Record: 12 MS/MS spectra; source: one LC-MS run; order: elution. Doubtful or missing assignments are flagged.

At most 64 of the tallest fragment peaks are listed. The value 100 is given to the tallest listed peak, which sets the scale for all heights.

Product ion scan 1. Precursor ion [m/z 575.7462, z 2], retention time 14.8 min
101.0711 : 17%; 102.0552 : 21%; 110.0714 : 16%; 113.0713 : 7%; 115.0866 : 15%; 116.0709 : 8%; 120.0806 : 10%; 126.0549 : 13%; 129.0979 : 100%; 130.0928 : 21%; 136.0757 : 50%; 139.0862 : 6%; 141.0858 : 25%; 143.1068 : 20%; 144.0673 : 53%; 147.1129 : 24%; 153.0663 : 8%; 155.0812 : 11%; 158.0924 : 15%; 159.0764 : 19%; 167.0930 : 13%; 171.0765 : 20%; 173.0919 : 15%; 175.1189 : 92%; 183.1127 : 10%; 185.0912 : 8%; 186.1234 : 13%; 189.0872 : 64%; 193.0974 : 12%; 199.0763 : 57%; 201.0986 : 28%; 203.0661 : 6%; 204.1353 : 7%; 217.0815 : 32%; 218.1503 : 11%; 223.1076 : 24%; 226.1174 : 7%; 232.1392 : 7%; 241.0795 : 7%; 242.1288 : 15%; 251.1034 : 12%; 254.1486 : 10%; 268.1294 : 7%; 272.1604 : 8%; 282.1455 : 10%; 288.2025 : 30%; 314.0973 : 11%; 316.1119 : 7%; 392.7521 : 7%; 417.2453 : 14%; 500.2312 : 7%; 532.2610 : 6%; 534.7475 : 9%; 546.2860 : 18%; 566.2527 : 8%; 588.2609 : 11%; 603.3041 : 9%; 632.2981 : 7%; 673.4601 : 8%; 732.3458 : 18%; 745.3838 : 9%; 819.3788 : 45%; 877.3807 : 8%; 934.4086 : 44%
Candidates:
* DTDSE[+57.0215]EEIR, 0.60
* DTDSEE[+57.0215]EIR, 0.10
Peaks accounted for (best match): immonium E (102.06), y1-NH3 (158.09), y1 (175.12), a2 (189.09), b2 (217.08), y2 (288.20), b3-H2O (314.10), y3 (417.25), y4 (546.29), y5 (732.35), y6 (819.38), y7 (934.41)

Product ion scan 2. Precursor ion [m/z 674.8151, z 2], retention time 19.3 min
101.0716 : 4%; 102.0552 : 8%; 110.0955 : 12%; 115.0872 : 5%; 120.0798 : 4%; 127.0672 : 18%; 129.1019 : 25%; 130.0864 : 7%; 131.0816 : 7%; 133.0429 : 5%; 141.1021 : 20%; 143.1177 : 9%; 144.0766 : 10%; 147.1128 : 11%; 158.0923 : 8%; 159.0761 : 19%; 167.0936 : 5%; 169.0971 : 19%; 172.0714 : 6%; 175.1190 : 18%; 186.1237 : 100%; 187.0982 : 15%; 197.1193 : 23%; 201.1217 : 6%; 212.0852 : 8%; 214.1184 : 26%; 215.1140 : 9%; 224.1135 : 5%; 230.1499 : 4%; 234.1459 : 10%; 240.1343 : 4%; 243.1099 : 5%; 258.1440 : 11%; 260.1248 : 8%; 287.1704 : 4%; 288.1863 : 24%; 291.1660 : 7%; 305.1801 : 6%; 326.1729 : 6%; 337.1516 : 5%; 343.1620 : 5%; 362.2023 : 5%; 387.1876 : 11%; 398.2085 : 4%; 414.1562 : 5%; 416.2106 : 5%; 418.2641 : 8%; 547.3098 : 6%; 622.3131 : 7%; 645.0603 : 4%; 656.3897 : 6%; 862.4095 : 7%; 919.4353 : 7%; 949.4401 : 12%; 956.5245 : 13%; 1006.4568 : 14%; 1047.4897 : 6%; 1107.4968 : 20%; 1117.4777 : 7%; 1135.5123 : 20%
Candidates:
* NVESGE[+57.0215]EELASK, 0.35
* NVESGEE[+57.0215]ELASK, 0.35
Peaks accounted for (best match): immonium E (102.06), y1-H2O (129.10), y1-NH3 (130.09), y1 (147.11), a2 (186.12), b2 (214.12), y2 (234.15), y3-H2O (287.17), y3 (305.18), b3 (343.16), y4 (418.26), y5 (547.31), y7 (862.41), y8 (919.44), y9 (1006.46), y10 (1135.51)

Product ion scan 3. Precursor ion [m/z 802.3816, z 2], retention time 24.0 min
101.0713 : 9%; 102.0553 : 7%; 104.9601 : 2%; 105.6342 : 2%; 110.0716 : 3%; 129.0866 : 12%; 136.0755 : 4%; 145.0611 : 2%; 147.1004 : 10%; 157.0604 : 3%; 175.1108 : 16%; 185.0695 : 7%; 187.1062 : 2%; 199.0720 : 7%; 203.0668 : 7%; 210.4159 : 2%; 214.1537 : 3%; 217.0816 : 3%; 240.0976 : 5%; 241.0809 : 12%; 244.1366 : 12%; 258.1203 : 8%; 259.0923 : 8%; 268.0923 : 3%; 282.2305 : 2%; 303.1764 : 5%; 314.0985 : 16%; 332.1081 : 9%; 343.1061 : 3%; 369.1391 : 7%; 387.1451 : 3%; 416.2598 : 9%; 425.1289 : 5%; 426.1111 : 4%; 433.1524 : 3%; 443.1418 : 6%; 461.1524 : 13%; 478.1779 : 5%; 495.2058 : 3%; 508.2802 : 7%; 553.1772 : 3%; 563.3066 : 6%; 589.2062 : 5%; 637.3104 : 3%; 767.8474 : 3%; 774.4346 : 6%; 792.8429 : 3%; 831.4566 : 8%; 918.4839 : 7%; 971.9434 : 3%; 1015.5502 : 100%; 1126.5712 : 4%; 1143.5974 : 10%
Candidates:
* N[+0.9840]SEEQPSGGTTVLQR, 0.98
Formula: C64H106N20O28 | Backbone bonds with an ion: 9 of 14 | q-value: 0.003
Peaks accounted for: immonium Q (101.07), immonium E (102.06), internal SG (145.06), internal SE-H2O (199.07), b2 (203.07), internal SE (217.08), internal EE-H2O (241.08), internal EE (259.09), y2 (303.18), b3-H2O (314.10), b3 (332.11), y3 (416.26), a4 (433.15), b4-H2O (443.14), b4 (461.15), y10++ (508.28), y11-H2O++ (563.31), b5 (589.21), y7 (774.43), y8 (831.46), y9 (918.48), y10 (1015.55), y11-NH3 (1126.57), y11 (1143.60)

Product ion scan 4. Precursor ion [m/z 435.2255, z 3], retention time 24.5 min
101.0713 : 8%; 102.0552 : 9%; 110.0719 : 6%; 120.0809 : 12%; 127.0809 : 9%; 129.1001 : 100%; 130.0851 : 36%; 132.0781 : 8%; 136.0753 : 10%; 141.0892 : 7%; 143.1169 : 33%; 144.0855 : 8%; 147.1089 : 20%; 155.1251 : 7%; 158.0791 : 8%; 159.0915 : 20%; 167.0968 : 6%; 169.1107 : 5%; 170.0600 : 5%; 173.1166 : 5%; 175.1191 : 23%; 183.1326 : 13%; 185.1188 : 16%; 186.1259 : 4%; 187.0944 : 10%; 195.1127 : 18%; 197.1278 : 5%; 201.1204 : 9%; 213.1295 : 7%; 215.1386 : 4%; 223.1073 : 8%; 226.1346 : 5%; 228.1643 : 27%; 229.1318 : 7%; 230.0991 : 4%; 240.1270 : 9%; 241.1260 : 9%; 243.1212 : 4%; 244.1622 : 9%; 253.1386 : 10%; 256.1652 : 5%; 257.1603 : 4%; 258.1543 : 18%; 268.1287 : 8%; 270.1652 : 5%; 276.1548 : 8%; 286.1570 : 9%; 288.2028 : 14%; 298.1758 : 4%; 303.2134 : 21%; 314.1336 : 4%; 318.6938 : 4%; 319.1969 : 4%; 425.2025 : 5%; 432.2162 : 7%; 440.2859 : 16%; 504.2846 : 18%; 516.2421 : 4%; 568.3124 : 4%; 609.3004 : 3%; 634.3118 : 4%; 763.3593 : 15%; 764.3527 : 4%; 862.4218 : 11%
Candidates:
* [+57.0215]-VVWVEESDKR, 0.70
Peaks accounted for: immonium E (102.06), a1 (129.10), immonium W (159.09), y1 (175.12), y4++ (253.14), b2 (256.17), y2 (303.21), y8-NH3++ (516.24), y5 (634.31), y6 (763.36), y7 (862.42)

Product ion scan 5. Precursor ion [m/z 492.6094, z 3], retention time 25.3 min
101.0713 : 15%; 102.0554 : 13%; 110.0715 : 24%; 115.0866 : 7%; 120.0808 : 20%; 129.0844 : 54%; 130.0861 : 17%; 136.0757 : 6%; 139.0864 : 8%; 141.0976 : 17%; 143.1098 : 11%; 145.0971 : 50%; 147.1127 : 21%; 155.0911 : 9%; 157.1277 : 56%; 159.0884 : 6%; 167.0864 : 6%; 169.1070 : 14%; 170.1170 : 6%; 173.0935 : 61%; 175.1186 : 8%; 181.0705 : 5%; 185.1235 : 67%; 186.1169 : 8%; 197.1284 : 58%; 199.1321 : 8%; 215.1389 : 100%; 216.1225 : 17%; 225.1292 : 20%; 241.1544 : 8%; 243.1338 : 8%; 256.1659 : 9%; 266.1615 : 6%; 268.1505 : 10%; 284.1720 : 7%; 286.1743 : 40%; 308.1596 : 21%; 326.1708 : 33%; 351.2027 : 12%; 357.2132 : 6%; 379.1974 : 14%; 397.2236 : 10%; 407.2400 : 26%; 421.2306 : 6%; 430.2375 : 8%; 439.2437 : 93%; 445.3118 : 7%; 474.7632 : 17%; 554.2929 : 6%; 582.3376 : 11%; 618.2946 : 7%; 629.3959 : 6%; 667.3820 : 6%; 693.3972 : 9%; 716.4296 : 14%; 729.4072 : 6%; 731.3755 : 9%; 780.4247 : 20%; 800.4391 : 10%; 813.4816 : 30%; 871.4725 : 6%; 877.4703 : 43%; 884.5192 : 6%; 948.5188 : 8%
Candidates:
* EITALAPSTM[+15.9949]K[+57.0215]IK, 0.75
Peaks accounted for: a1 (102.06), y1-NH3 (130.09), y1 (147.11), a2 (215.14), b2 (243.13), internal ALA (256.17), internal ITA (286.17), b3-H2O (326.17), internal TALA (357.21), y7-H2O++ (430.24), y7++ (439.24), y3 (445.31), y8++ (474.76), internal PSTM[+15.9949]K[+57.0215] (618.29), y5-CH4SO (629.40), y5 (693.40), y6-CH4SO (716.43), internal PSTM[+15.9949]K[+57.0215]I (731.38), y6 (780.42), y7-CH4SO (813.48), y8-CH4SO (884.52), y8 (948.52)

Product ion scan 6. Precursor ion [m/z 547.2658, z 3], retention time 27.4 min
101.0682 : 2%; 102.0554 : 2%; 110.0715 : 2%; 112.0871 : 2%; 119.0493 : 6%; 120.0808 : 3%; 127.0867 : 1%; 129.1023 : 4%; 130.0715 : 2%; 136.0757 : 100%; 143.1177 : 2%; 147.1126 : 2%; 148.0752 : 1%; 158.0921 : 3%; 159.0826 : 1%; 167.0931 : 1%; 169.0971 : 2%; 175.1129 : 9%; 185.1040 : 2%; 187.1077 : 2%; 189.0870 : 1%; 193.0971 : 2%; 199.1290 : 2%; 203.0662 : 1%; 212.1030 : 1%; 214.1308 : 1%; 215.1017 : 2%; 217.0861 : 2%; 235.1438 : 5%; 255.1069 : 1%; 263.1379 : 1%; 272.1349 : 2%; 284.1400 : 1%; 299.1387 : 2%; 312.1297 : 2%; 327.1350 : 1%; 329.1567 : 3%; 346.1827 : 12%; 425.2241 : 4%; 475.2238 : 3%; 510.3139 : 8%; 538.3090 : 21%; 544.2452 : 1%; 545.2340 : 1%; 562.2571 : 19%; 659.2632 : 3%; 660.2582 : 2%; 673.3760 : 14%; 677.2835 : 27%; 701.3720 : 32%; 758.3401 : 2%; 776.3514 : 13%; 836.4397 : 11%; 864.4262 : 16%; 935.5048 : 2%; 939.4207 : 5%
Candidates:
* [+57.0215]-RGPGLYYVDSEGNR, 0.65
Peaks accounted for: immonium E (102.06), immonium R-NH3 (112.09), immonium Y (136.08), y1-NH3 (158.09), internal VD-CO (187.11), internal DS (203.07), internal GPG (212.10), b1 (214.13), internal VD (215.10), internal YV-CO (235.14), internal YV (263.14), y2-NH3 (272.13), internal YY-CO (299.14), internal YY (327.14), y3-NH3 (329.16), y3 (346.18), b4 (425.22), y4 (475.22), a5 (510.31), b5 (538.31), y5-H2O (544.25), y5-NH3 (545.23), y5 (562.26), y6-NH3 (660.26), a6 (673.38), y6 (677.28), b6 (701.37), y7-H2O (758.34), y7 (776.35), y8 (939.42)

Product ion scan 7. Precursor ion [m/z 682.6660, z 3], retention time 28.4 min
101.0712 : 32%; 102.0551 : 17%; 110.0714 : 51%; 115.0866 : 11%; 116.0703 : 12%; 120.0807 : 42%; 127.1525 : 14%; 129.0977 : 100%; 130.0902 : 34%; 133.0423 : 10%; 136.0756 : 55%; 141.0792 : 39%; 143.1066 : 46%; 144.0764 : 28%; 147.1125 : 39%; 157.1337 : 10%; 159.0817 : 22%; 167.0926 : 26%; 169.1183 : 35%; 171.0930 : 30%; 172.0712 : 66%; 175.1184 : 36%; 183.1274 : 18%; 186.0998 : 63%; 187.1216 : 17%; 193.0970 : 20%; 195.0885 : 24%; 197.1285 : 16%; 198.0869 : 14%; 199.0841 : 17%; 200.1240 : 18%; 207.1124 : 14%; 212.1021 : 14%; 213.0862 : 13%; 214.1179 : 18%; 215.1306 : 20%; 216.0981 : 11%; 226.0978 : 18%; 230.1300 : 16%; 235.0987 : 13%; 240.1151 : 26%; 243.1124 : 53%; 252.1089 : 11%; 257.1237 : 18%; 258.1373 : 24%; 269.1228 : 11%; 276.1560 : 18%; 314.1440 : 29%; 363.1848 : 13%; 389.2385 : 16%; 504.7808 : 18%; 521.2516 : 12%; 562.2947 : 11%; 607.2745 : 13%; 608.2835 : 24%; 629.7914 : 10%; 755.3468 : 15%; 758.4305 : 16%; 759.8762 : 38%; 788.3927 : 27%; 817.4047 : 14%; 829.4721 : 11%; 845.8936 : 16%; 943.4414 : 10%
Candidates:
* [+57.0215]-GGAAVDPDSGLEHSAHVLEK, 0.35
Peaks accounted for: immonium E (102.06), immonium H (110.07), a2 (144.08), y1 (147.11), b2 (172.07), b3 (243.11), y2 (276.16), b4 (314.14), y3 (389.24), b7-H2O (607.27), y14++ (759.88), y15++ (817.40)

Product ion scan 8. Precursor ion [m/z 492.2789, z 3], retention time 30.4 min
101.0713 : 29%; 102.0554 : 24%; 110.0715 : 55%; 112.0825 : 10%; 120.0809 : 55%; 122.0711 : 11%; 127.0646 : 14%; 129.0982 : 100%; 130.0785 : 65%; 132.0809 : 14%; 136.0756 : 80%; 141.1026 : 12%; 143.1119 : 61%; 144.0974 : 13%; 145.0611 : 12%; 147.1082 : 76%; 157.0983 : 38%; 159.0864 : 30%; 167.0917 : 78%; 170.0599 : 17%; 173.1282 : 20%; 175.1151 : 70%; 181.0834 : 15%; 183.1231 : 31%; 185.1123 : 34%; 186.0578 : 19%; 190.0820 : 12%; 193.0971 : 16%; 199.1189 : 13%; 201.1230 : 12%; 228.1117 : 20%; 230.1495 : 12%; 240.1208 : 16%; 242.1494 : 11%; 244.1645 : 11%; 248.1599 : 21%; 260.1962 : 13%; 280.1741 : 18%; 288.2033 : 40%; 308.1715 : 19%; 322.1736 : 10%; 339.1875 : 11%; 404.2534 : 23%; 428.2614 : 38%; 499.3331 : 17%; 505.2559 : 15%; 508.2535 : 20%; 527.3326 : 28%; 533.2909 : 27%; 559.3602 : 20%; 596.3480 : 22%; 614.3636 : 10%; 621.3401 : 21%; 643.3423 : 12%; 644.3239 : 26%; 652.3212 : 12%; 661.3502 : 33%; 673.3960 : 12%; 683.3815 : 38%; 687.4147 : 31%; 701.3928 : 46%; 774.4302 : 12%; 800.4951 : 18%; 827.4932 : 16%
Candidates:
* [+57.0215]-RLTVSSLQESGLK, 0.70
Peaks accounted for: immonium Q (101.07), immonium E (102.06), y2 (260.20), y6-H2O++ (322.17), y4 (404.25), b3 (428.26), a4 (499.33), b4 (527.33), y5 (533.29), b5-H2O (596.35), b5 (614.36), y6-H2O (643.34), y6-NH3 (644.32), y6 (661.35), a6 (673.40), b6-H2O (683.38), b6 (701.39), y7 (774.43)

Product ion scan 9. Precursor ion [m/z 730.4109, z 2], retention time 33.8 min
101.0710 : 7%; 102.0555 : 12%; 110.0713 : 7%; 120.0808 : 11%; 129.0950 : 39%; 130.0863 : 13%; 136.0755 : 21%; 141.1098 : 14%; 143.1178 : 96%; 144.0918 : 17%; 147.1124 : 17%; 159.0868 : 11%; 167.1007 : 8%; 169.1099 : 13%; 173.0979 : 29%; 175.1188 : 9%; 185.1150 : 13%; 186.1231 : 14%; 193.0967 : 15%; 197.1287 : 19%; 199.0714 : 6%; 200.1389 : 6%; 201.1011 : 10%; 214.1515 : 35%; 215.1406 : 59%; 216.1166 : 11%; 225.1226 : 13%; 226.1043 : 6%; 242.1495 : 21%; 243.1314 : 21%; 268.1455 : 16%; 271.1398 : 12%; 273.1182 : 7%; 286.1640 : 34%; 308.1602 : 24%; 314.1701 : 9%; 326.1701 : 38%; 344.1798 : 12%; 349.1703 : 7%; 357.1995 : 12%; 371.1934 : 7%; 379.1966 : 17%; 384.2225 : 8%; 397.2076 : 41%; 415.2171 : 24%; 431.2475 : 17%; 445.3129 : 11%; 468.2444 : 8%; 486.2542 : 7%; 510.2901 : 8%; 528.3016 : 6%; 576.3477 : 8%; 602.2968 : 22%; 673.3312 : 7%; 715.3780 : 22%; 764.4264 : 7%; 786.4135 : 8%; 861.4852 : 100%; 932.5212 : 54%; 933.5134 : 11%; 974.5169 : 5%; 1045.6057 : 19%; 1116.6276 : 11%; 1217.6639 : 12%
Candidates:
* EITALAPSTMK[+57.0215]IK, 0.70
Peaks accounted for: a1 (102.06), y1-NH3 (130.09), y1 (147.11), a2 (215.14), b2-H2O (225.12), b2 (243.13), b3-H2O (326.17), b3 (344.18), b4-H2O (397.21), b4 (415.22), y7++ (431.25), y3 (445.31), b5-H2O (510.29), b5 (528.30), y4 (576.35), internal PSTMK[+57.0215] (602.30), internal PSTMK[+57.0215]I (715.38), y6 (764.43), y7 (861.49), y8 (932.52), y9 (1045.61), y10 (1116.63)

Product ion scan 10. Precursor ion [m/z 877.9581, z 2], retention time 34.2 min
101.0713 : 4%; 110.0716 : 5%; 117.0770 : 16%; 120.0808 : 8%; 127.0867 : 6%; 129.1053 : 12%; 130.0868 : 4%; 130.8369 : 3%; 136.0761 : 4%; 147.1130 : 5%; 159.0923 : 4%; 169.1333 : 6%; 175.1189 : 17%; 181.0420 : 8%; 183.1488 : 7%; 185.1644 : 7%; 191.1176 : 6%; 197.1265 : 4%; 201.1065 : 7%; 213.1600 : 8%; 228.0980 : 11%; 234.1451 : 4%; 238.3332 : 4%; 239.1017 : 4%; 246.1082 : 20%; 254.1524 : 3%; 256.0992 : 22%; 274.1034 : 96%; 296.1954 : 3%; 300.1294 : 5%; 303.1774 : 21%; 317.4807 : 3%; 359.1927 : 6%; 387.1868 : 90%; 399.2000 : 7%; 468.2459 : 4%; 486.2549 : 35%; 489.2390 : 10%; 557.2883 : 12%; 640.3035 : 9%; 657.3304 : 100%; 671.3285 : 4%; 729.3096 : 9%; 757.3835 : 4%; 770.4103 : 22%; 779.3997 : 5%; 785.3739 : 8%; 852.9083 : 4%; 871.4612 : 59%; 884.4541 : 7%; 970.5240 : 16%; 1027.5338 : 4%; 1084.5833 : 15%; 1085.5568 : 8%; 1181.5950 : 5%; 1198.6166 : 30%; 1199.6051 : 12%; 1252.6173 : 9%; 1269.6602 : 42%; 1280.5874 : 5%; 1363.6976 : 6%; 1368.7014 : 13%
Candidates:
* [+57.0215]-SELVANNVTLPAGEQR, 0.60
* SE[+57.0215]LVANNVTLPAGEQR, 0.15
Peaks accounted for (best match): immonium Q (101.07), y1 (175.12), internal LV-CO (185.16), internal LV (213.16), a2 (246.11), b2 (274.10), internal ANN (300.13), y2 (303.18), a3 (359.19), b3 (387.19), internal VANN (399.20), b4-H2O (468.25), b4 (486.25), y4 (489.24), b5 (557.29), y6-NH3 (640.30), y6 (657.33), b6 (671.33), a7 (757.38), y7 (770.41), b7 (785.37), y8 (871.46), b8 (884.45), y9 (970.52), y10 (1084.58), y11-NH3 (1181.60), y11 (1198.62), y12-NH3 (1252.62), y12 (1269.66), y13 (1368.70)

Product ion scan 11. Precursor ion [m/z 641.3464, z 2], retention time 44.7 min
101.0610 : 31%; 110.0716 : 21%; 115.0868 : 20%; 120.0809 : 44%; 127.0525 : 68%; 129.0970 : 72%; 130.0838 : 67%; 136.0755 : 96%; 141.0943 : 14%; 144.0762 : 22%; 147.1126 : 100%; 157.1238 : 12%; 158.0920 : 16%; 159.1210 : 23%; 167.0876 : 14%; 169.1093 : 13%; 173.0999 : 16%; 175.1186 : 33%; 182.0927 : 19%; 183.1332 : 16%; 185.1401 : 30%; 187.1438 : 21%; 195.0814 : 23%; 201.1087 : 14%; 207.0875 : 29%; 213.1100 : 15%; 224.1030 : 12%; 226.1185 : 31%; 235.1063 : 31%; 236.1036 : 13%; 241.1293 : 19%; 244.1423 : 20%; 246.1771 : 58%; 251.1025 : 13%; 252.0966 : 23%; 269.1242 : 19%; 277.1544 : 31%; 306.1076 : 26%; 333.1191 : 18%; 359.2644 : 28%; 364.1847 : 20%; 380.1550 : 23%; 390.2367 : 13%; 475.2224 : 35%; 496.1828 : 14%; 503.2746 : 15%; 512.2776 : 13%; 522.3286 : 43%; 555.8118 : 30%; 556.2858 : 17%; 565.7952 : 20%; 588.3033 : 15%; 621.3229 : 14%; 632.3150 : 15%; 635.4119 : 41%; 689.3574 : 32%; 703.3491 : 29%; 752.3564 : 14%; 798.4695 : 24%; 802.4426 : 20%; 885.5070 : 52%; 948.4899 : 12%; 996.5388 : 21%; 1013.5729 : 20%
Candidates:
* [+57.0215]-NPQSYLYLVK, 0.75
Peaks accounted for: y1-NH3 (130.08), immonium Y (136.08), a1 (144.08), y1 (147.11), a2 (241.13), b2-NH3 (252.10), b2 (269.12), y3 (359.26), internal SYL (364.18), b3-NH3 (380.16), internal LYL (390.24), y4 (522.33), y9++ (555.81), y5 (635.41), internal PQSYLY (752.36), y6 (798.47), y7 (885.51), y8-NH3 (996.54), y8 (1013.57)

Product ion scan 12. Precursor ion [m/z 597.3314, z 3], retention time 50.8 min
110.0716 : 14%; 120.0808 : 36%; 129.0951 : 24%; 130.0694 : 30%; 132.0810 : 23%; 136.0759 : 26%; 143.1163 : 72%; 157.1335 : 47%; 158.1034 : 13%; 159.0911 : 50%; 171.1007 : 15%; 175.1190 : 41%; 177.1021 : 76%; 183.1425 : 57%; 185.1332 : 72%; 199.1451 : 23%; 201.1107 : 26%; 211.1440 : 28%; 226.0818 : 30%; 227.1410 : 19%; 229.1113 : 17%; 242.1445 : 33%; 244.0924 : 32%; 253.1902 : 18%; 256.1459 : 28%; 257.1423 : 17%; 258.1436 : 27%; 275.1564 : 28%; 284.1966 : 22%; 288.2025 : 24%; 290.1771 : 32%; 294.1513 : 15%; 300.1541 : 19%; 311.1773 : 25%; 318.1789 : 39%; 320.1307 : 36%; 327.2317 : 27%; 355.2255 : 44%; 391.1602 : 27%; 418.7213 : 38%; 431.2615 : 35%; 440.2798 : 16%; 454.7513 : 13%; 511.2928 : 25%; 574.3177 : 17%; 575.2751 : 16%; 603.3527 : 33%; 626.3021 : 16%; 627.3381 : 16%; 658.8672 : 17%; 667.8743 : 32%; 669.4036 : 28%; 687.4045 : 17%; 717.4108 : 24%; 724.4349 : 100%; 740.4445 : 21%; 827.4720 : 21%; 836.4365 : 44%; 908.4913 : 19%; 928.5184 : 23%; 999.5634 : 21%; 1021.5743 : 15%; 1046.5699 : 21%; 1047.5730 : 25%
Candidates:
* ENIVEAIIH[+57.0215]SPELIR, 0.55
* ENIVEAIIHSPE[+57.0215]LIR, 0.15
Peaks accounted for (best match): immonium H (110.07), y1 (175.12), b2-H2O (226.08), b2 (244.09), y2 (288.20), y7++ (454.75), y8++ (511.29), y10++ (603.35), y11-H2O++ (658.87), y11++ (667.87), y12++ (717.41), y7 (908.49), y8 (1021.57)

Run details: Taxon: Homo sapiens. The study maps the protein interaction partners of the poorly characterised human protein C3orf33. U2OS cells stably expressing C3orf33 with an N-terminal or C-terminal 3xFlag tag were used for anti-Flag affinity purification followed by mass spectrometry. Sample conditions: strain: U2OS; material: cells; genotype: stable expression of 3xFlag-tagged C3orf33; treatment: anti-Flag affinity purification; medium: DMEM high glucose with 10% FBS; extract: anti-Flag bead eluate (3xFlag peptide competition). Digestion enzyme: trypsin. The spectra were recorded on Q Exactive.